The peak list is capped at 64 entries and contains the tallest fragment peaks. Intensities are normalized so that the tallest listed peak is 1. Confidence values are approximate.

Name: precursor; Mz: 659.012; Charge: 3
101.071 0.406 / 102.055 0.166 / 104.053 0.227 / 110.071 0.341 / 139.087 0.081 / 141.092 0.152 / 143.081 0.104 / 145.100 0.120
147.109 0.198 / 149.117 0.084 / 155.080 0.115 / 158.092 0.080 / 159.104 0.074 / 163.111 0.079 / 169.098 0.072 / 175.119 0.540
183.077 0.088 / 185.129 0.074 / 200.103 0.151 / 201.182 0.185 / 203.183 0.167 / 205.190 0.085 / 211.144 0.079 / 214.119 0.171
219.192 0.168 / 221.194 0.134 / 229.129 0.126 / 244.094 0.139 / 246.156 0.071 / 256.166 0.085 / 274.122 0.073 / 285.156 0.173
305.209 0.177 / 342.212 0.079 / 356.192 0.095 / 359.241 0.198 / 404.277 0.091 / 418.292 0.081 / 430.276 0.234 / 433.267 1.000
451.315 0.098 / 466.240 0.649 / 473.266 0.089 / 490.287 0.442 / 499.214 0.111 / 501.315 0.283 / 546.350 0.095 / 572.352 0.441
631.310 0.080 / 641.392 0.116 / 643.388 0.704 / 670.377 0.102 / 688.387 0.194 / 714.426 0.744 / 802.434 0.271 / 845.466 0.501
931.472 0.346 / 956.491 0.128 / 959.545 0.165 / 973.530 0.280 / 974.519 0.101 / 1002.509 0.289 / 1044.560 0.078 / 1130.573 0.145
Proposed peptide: (+304.21)-QGPTNEAQMAAAAALAR
Match probability: 99%
Modifications: an iTRAQ 8-plex tag on the N-terminus
Matched intensity: 71%
Species: Capra hircus
Precursor neutral mass: 1974.014 Da
Order not shown by the fragments: P3-T4
Annotated peaks: y1 = 175.119, y2 = 246.156, y3 = 359.241, y4 = 430.276, y5 = 501.315, y6 = 572.352, y7 = 643.388, y8 = 714.426, y9 = 845.466, y10 = 973.530, y11 = 1044.560, b1 = 433.267, b2 = 490.287, b4 = 688.387, b5 = 802.434, b6 = 931.472, b7 = 1002.509, b8 = 1130.573, y1-17 = 158.092, y2-17 = 229.129, y3-17 = 342.212, y10-17 = 956.491, b2-17 = 473.266, b4-18 = 670.377, a7 = 974.519, int(AA) = 143.081, int(GP) = 155.080, int(AL) = 185.129, int(AQ) = 200.103, int(AAA) = 214.119, int(NE) = 244.094, int(AAL) = 256.166, int(MAA) = 274.122, int(AAAA) = 285.156, imm(Q) = 101.071, imm(E) = 102.055, imm(M) = 104.053

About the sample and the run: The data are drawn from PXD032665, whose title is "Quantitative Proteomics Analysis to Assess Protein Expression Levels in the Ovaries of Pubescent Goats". Source species: Capra hircus. Conditions of this sample: strain: Anhui white goat; material: ovary; itraq mix: prepubertal and pubertal ovaries. Peptides were produced with trypsin as the protease. MS used: Q Exactive HF.